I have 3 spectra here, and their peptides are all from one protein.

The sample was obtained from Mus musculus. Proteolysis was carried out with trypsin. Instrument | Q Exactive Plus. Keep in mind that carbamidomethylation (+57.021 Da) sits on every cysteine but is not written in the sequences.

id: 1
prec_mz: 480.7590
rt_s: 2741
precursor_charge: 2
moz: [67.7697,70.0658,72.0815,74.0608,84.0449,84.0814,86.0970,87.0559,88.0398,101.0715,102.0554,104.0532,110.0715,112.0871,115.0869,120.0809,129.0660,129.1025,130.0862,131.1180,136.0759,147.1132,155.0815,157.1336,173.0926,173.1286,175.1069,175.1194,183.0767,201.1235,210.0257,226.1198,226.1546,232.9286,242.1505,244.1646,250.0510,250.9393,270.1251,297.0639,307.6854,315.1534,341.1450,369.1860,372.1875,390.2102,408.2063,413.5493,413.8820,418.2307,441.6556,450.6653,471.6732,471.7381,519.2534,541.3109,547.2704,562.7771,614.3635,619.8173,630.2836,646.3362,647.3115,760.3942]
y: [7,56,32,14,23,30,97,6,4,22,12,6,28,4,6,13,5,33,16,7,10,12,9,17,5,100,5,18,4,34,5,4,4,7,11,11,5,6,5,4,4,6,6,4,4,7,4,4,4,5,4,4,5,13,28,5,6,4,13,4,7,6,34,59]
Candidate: SILQENTR (firm)
Fragment assignments:
a2 173.1286
Imm-L/I 86.0970
y6 760.3942
b2 201.1235
y5 647.3115
y4 519.2534
Imm-E-H2O 84.0449
Imm-Q 101.0715
y1 175.1194
Imm-T 74.0608
Imm-E 102.0554
LQ internal 242.1505
y3 390.2102
y5-NH3 630.2836
Imm-N 87.0559
y5-H2O^2 315.1534
y6-NH3^2 372.1875
Imm-R-NH3 112.0871

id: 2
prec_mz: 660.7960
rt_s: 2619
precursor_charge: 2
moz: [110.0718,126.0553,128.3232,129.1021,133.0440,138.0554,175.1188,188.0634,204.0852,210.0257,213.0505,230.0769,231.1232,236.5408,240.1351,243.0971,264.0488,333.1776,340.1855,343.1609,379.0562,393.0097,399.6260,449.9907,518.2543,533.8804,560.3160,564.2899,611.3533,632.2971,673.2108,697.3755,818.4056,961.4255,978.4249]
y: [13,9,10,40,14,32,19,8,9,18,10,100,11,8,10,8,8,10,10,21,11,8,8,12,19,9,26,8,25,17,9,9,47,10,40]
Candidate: DNLCSVNNAGEK (firm)
Fragment assignments:
b2 230.0769
y8 818.4056
y9 978.4249
y1-H2O 129.1021
b3 343.1609
y5 518.2543
y6 632.2971
Imm-C(cam) 133.0440
b2-NH3 213.0505
y3 333.1776

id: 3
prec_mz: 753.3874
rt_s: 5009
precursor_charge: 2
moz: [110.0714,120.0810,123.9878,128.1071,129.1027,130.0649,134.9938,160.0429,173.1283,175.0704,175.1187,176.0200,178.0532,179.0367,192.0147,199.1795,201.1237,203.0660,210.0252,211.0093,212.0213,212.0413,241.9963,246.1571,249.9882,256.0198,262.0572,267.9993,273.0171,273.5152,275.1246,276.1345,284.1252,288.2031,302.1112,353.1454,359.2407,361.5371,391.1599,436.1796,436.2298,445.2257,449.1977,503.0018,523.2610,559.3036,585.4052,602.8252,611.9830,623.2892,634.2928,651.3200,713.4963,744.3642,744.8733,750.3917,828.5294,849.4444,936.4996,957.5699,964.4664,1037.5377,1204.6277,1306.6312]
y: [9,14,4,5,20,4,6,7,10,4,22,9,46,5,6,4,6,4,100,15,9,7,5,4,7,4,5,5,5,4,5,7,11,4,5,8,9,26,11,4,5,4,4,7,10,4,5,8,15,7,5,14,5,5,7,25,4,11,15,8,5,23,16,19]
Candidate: DSVSCEDKLILAR (firm)
Fragment assignments:
y1 175.1187
y10 1204.6277
b3-H2O 284.1252
y3 359.2407
y10^2 602.8252
y8 957.5699
precursor-NH3^2 744.8733
y6 713.4963
y5 585.4052
y9^2 559.3036
b2 203.0660
a2 175.0704
y7 828.5294
y2 246.1571

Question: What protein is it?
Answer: Dystonin (Dst, Q91ZU6).